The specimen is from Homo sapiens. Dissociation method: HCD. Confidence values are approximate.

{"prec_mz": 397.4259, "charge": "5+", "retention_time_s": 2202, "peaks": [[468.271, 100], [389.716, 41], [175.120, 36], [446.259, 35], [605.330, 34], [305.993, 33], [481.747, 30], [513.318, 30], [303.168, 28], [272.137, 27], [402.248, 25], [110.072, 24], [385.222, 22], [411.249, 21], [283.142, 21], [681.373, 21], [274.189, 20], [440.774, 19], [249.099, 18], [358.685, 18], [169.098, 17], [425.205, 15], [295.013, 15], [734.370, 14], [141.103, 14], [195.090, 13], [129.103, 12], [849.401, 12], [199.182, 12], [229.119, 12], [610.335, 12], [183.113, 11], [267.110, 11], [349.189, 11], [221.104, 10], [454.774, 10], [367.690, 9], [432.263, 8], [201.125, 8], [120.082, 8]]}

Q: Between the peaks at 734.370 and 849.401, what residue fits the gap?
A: Gap of 115.031 observed, consistent with residue mass 115.027 for aspartate (D).

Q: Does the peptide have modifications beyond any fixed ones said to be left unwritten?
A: None to report.

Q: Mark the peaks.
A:
y1 +R	175.120
y2 +V	274.189
y3 +H	411.249
y4 +G	468.271
y5 +H	605.330
y5^2	303.168
y6 +E	734.370
y6^2	367.690
y7 +D	849.401
y7^2	425.205
y8^2 +L	481.747
b2 +RD	272.137
b3 +L	385.222
b4 +K	513.318
b8^2	454.774
y6-H2O^2	358.685
b7-NH3^2	389.716
b8-NH3^2	446.259
b12-NH3^2	681.373
int PA-CO	141.103
int PA	169.098
int HG	195.090
int DL-CO	201.125
int DL	229.119
int EH-H2O	249.099
int EH	267.110
int PAN	283.142
immonium H	110.072

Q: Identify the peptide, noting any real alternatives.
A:
1) RDLKPANILLDEHGHVR (prob. 99%)